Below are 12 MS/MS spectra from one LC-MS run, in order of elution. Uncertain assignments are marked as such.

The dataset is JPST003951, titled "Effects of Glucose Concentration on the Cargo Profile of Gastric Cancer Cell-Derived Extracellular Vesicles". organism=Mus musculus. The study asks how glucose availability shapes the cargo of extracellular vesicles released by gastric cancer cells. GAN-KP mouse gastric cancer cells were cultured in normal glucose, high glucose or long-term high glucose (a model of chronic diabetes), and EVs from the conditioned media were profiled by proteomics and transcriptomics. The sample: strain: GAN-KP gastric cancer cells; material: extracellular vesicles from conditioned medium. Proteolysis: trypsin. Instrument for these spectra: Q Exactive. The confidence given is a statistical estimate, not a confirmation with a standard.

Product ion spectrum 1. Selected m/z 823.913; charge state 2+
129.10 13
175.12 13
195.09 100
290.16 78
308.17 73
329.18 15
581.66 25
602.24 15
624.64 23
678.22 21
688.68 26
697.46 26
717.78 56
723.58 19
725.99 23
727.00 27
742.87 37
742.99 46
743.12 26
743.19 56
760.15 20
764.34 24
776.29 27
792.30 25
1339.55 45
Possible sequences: unidentified

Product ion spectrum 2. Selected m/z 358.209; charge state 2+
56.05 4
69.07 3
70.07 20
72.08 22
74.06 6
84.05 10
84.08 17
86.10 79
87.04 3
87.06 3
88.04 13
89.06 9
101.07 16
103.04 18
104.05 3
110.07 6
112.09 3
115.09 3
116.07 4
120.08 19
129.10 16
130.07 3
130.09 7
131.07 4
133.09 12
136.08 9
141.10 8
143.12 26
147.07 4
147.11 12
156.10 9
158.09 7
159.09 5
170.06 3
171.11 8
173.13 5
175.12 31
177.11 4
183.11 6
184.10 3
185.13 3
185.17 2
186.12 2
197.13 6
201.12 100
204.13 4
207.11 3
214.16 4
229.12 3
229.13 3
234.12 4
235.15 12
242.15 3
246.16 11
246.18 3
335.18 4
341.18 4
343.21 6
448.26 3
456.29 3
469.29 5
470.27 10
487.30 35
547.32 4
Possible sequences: no confident match

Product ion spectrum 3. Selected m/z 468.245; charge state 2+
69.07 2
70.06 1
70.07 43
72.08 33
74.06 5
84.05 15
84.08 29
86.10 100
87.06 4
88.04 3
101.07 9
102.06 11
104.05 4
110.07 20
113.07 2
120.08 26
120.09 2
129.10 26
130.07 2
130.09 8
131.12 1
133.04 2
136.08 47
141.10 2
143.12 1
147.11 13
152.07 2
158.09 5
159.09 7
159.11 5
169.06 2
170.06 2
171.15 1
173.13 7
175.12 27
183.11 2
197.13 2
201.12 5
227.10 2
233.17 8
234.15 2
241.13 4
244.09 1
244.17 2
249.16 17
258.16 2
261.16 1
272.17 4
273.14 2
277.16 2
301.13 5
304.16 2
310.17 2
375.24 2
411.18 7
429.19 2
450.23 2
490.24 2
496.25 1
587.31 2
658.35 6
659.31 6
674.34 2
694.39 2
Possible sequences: not identified

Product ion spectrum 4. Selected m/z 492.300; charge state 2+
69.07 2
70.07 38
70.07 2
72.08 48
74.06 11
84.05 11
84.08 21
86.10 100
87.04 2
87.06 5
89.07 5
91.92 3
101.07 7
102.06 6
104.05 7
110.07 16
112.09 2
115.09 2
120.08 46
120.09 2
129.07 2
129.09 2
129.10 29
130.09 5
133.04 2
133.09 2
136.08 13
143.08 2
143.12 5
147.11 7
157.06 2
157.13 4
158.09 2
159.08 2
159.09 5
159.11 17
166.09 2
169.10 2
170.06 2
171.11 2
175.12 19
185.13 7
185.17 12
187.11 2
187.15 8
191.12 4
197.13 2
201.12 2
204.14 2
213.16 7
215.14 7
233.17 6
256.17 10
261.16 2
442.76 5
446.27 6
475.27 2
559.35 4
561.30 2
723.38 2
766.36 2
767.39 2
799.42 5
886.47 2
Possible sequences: not identified

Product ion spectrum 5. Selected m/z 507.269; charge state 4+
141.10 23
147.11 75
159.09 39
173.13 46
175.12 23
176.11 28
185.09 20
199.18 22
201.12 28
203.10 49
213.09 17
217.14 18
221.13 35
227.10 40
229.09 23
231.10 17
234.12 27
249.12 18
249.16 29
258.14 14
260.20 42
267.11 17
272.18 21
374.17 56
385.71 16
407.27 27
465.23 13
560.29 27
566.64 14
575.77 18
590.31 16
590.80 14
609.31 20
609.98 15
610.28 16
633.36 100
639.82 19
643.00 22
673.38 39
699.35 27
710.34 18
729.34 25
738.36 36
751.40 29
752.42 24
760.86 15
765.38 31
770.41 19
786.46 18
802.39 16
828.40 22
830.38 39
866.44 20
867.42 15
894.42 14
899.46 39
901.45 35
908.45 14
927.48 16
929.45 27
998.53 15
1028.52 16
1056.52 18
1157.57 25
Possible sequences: none found

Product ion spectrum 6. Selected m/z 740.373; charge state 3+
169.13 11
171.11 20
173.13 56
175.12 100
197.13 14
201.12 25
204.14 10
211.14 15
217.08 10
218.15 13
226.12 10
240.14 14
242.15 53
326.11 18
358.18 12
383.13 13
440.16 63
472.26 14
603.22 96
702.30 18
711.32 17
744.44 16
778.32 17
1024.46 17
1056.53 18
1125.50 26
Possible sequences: unidentified

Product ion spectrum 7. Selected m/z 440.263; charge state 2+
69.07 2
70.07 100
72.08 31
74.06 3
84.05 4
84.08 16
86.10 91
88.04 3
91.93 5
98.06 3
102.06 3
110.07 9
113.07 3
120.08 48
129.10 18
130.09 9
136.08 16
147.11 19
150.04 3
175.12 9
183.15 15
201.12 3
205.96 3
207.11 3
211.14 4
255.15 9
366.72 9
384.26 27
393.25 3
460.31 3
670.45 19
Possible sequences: no reliable match

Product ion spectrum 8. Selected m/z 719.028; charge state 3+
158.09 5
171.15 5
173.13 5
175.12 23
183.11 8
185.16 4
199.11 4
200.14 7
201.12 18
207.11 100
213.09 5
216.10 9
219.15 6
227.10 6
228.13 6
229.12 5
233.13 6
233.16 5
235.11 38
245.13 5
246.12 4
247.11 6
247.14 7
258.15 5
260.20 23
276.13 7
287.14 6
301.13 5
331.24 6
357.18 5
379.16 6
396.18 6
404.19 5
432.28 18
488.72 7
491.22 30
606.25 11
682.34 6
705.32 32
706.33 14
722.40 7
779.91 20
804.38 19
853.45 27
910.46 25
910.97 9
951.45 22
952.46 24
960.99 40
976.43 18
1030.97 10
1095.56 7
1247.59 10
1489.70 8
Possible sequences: not identified

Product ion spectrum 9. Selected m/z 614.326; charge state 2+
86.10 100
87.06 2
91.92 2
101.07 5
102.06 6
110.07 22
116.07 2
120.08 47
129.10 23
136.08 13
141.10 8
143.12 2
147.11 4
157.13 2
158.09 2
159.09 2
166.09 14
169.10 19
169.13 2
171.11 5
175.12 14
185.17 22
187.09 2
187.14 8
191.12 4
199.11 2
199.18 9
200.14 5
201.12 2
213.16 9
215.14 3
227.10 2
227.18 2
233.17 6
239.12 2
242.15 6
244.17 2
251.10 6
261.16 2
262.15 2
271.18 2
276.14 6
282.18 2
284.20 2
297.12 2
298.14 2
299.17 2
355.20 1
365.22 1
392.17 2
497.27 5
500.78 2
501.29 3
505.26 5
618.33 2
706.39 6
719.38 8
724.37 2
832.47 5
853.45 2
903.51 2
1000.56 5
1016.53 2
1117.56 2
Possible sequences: no reliable match

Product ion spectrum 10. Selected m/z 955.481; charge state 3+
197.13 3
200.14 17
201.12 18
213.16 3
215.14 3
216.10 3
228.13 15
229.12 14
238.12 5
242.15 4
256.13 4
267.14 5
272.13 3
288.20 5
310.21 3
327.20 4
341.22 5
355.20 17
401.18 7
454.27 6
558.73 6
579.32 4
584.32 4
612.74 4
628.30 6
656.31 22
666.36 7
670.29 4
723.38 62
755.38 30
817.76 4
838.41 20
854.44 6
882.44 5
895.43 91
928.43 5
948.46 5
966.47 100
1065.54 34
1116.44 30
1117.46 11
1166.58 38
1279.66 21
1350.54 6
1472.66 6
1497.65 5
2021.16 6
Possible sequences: no peptide assigned

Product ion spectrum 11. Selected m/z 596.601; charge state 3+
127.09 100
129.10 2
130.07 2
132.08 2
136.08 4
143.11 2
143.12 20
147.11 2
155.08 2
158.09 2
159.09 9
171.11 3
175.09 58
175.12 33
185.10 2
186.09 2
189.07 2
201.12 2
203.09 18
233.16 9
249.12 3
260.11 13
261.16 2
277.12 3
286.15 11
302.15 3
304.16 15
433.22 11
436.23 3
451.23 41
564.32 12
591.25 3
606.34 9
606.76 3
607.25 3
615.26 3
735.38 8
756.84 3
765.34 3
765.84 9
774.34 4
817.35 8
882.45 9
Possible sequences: unassigned

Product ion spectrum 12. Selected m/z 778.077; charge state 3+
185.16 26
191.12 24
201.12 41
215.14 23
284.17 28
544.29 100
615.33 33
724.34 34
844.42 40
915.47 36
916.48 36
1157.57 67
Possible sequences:
1. ADIWSFGITAIELATGAAPYHK 60%
2. something unlisted 40%
Ions assigned: [(215.14, "internal IT"), (284.17, "y_2"), (544.29, "y_4"), (615.33, "y_5"), (844.42, "y_8"), (915.47, "y_9"), (916.48, "y_9 M+1")]